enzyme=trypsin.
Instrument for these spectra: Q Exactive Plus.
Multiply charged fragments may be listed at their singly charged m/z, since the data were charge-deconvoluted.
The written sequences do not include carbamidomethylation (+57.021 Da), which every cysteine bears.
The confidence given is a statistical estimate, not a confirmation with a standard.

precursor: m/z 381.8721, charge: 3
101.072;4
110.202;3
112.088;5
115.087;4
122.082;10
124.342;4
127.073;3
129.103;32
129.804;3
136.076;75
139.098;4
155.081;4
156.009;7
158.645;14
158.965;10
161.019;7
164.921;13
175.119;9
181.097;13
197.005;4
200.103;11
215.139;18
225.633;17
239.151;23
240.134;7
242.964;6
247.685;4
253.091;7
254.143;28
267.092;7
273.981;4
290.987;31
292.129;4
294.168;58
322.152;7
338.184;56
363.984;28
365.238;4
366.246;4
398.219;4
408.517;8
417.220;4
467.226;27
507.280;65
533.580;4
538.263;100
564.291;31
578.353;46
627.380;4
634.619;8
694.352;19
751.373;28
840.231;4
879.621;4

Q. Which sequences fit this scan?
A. RHVGGVAEYR
Confidence: 99%

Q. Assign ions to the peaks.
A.
ion	m/z
Imm-R-NH3	112.088
Imm-Y	136.076
y1	175.119
b4^2+	225.633
b5^2+	254.143
b2	294.168
y2	338.184
a3	365.238
y3	467.226
b5	507.280
y4	538.263
y6	694.352
y7	751.373

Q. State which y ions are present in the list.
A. y1, y2, y3, y4, y6 and y7.

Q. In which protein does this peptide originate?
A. GMP reductase (guaC, Q8X984), residues 277 to 286.

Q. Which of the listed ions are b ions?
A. b2, b4 and b5.

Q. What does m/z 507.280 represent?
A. The peak at m/z 507.280 is assigned to b5, which represents the first 5 residues (RHVGG), charge 1+.